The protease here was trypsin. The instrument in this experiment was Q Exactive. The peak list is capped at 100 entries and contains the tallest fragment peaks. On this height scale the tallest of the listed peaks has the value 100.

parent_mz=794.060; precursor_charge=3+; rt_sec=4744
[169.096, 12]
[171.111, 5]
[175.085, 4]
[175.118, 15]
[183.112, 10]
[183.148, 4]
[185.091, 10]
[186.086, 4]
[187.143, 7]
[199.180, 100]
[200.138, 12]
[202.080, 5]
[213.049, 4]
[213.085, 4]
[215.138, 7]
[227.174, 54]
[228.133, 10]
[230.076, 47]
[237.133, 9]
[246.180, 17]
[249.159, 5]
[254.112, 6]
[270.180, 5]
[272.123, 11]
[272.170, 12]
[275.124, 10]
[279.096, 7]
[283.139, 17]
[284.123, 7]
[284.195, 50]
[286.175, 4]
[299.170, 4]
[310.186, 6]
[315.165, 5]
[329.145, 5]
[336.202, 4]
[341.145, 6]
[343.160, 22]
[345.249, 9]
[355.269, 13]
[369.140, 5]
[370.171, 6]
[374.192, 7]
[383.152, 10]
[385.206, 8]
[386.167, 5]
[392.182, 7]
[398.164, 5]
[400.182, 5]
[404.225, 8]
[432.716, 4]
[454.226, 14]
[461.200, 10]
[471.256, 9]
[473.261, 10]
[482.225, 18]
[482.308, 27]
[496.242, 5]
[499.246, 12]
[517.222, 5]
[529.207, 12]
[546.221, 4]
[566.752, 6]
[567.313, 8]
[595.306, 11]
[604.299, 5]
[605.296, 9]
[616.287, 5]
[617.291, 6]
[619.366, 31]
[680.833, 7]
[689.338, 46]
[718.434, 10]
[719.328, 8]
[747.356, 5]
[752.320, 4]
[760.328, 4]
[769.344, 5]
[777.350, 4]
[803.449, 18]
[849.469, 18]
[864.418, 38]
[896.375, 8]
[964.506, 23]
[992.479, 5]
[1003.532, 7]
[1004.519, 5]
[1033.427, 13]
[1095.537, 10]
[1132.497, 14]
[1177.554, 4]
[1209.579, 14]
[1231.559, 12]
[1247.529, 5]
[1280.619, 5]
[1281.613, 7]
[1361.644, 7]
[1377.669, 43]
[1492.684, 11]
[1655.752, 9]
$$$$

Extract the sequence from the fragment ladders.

From precursor m/z 794.060 and charge 3+, the neutral mass comes to 2379.158 Da.

y series, C-terminal residue first, counted from water plus a proton (19.018):
y2 246.180: +227.162 = a gap that fits K + V (order open)
y3 345.249: +99.069 = V
y4 482.308: +137.059 = H
y5 619.366: +137.058 = H
y6 718.434: +99.068 = V
y7 849.469: +131.035 = M
y8 964.506: +115.037 = D
y9 1095.537: +131.031 = M
y10 1209.579: +114.042 = N
y11 1280.619: +71.040 = A
y12 1377.669: +97.050 = P
y13 1492.684: +115.015 = D
y14 1655.752: +163.068 = Y
From the last y ion to the whole peptide (MH+): 724.41 = residues left unassigned

In the b series, reading runs from the N-terminus and begins at a proton (1.007):
b2 227.174: +226.167 = a gap consistent with L/I + L/I
b3 284.195: +57.021 = G

Across the two ladders, b 284.195 to the complement of y 1655.752: 441.23 = residues left unassigned

Combined: [226.167 Da]G[441.23 Da]YDPANMDMVHHV[227.162 Da]. These steps give only the mass of each gap.

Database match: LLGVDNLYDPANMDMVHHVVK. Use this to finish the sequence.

226.167 = LL (calculated 226.168)
441.23 = VDNL (calculated 441.222)
227.162 = VK (calculated 227.163)
Its calculated mass is 2379.172 Da, and the precursor gives 2379.158.

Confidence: very high
Peaks accounted for: 169.096 -> internal PA, 171.111 -> internal LG, 185.091 -> internal DP-CO, 186.086 -> internal AN, 199.180 -> a2, 200.138 -> internal NL-CO, 202.080 -> internal DN-CO, 213.085 -> internal DP, 227.174 -> b2, 228.133 -> internal NL, 230.076 -> internal DN, 237.133 -> internal VH, 246.180 -> y2, 270.180 -> internal LGV, 272.123 -> internal GVD, 275.124 -> internal HH, 279.096 -> internal YD, 283.139 -> internal PAN, 284.123 -> internal DPA, 284.195 -> b3, 310.186 -> y5²⁺, 329.145 -> internal VDN, 336.202 -> internal HVV, 343.160 -> internal DNL, 345.249 -> y3, 374.192 -> internal VHH, 385.206 -> internal LGVD, 386.167 -> internal GVDN, 392.182 -> internal LYD, 398.164 -> internal DPAN, 473.261 -> internal VHHV, 482.308 -> y4, 529.207 -> internal PANMD, 595.306 -> b6-NH3, 605.296 -> y10²⁺, 619.366 -> y5, 680.833 -> y12-NH3²⁺, 689.338 -> y12²⁺, 718.434 -> y6, 849.469 -> y7, 964.506 -> y8, 1095.537 -> y9, 1209.579 -> y10, 1280.619 -> y11, 1281.613 -> y11+i, 1377.669 -> y12, 1492.684 -> y13, 1655.752 -> y14